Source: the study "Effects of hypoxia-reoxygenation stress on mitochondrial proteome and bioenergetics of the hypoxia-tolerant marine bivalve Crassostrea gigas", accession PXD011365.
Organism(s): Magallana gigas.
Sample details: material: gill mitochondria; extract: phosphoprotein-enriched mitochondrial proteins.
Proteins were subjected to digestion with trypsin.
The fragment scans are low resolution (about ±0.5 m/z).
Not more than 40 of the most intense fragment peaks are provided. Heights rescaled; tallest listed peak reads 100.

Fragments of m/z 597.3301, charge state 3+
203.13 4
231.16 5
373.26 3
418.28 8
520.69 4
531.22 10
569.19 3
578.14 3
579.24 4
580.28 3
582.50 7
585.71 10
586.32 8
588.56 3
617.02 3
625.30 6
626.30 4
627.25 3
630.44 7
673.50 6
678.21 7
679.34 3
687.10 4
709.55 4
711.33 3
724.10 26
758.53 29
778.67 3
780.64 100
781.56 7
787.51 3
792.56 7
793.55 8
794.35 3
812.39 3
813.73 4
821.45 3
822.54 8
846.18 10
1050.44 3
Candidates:
  ESDKAVAPTVNLFGLTK (prob. 70%)
  AMQSRLKYLNSHTLK (prob. 5%)
More than one peptide fits the precursor and some of the fragments.
Neutral mass: 1788.968 Da
Interpreted peaks (best match): {"418.28": "y4", "531.22": "b5", "687.10": "b13++", "787.51": "y15++", "792.56": "y7"}